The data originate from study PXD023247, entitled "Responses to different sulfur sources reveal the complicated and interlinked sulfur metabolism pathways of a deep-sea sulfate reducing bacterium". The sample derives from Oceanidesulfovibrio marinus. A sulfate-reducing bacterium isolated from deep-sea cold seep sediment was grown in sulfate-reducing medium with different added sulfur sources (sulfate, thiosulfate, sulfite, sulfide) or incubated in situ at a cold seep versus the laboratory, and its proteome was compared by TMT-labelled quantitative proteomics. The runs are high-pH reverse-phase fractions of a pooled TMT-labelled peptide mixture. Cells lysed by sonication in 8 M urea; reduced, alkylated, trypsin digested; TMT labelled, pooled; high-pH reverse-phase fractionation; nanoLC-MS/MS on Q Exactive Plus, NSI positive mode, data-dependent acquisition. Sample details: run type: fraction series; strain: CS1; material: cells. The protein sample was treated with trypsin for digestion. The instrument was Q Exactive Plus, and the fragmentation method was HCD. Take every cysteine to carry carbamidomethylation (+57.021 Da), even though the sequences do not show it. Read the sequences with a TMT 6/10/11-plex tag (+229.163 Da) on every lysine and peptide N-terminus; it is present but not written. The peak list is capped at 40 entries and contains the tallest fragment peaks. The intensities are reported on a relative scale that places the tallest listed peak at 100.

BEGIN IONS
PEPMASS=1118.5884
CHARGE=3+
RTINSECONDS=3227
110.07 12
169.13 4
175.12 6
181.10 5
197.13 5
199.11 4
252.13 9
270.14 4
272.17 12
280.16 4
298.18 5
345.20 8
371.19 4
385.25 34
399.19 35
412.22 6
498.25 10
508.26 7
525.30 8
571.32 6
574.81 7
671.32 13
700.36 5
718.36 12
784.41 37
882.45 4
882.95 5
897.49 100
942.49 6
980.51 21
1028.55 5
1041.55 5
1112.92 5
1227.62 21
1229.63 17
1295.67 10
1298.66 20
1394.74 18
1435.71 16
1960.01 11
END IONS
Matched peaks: 175.12 y1 | 272.17 y2 | 385.25 y3 | 571.32 y5 | 700.36 y6 | 942.49 y8 | 1041.55 y9 | 1227.62 y11 | 1298.66 y12 | 1435.71 y13 | 718.36 y13^2 | 882.45 y16^2 | 1960.01 y18 | 980.51 y18^2 | 345.20 b1 | 508.26 b2 | 671.32 b3 | 784.41 b4 | 897.49 b5 | 1295.67 b9 | 1394.74 b10 | 1028.55 b16^2 | 1112.92 p-NH3^3 | 169.13 internal VP-CO | 181.10 internal PT-H2O | 197.13 internal VP | 199.11 internal PT | 252.13 internal PTA-H2O | 270.14 internal PTA | 280.16 internal PVT-H2O | 298.18 internal PVT | 399.19 internal PTAE | 412.22 internal PVTN | 498.25 internal PTAEV | 525.30 internal PVTNL | 110.07 imm. H | 882.95 y16^2 iso1
Proposed peptide: DYYLIPTAEVPVTNLHAGEVLEEADLPR (99%)
Mods: only the fixed ones | Share of listed intensity explained: 95% | Bonds covered: 18 of 27 | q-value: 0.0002 | Protein match: Serine--tRNA ligase (serS, A0A6P1ZL60) | Position in protein: 225-252